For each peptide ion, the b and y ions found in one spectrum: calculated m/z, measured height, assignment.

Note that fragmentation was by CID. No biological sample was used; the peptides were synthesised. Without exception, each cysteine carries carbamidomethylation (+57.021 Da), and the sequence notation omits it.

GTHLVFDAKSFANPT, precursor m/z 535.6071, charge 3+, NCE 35
  pic 217.118 intensité 226 [y2]
  pic 296.135 intensité 64 [b3]
  pic 331.161 intensité 32 [y3]
  pic 385.695 intensité 21 [b7^2]
  pic 402.198 intensité 21 [y4]
  pic 409.219 intensité 902 [b4]
  pic 418.219 intensité 32 [y8^2]
  pic 421.214 intensité 54 [b8^2]
  pic 475.733 intensité 32 [y9^2]
  pic 485.261 intensité 64 [b9^2]
  pic 508.288 intensité 107 [b5]
  pic 549.267 intensité 11 [y5]
  pic 602.311 intensité 75 [b11^2]
  pic 636.299 intensité 11 [y6]
  pic 637.830 intensité 269 [b12^2]
  pic 655.356 intensité 43 [b6]
  pic 694.852 intensité 999 [b13^2]
  pic 743.378 intensité 97 [b14^2]
  pic 770.383 intensité 526 [b7]
  pic 841.420 intensité 107 [b8]

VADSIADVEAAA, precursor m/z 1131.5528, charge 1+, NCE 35
  pic 486.256 intensité 30 [b5]
  pic 557.293 intensité 40 [b6]
  pic 646.304 intensité 10 [y7]
  pic 672.320 intensité 50 [b7]
  pic 771.388 intensité 160 [b8]
  pic 900.431 intensité 170 [b9]
  pic 971.468 intensité 430 [b10]
  pic 1042.505 intensité 999 [b11]

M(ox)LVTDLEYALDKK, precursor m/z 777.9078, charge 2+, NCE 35
  pic 261.127 intensité 166 [b2]
  pic 275.208 intensité 166 [y2]
  pic 360.195 intensité 361 [b3]
  pic 390.235 intensité 83 [y3]
  pic 461.243 intensité 55 [b4]
  pic 503.319 intensité 83 [y4]
  pic 574.356 intensité 139 [y5]
  pic 576.270 intensité 83 [b5]
  pic 598.314 intensité 55 [y10^2]
  pic 647.848 intensité 305 [y11^2]
  pic 689.354 intensité 55 [b6]
  pic 704.390 intensité 55 [y12^2]
  pic 737.419 intensité 500 [y6]
  pic 818.396 intensité 83 [b7]
  pic 866.462 intensité 222 [y7]
  pic 979.546 intensité 361 [y8]
  pic 981.460 intensité 55 [b8]
  pic 1052.497 intensité 83 [b9]
  pic 1094.573 intensité 278 [y9]
  pic 1165.581 intensité 83 [b10]
  pic 1195.620 intensité 999 [y10]
  pic 1280.608 intensité 222 [b11]
  pic 1294.689 intensité 361 [y11]
  pic 1408.703 intensité 28 [b12]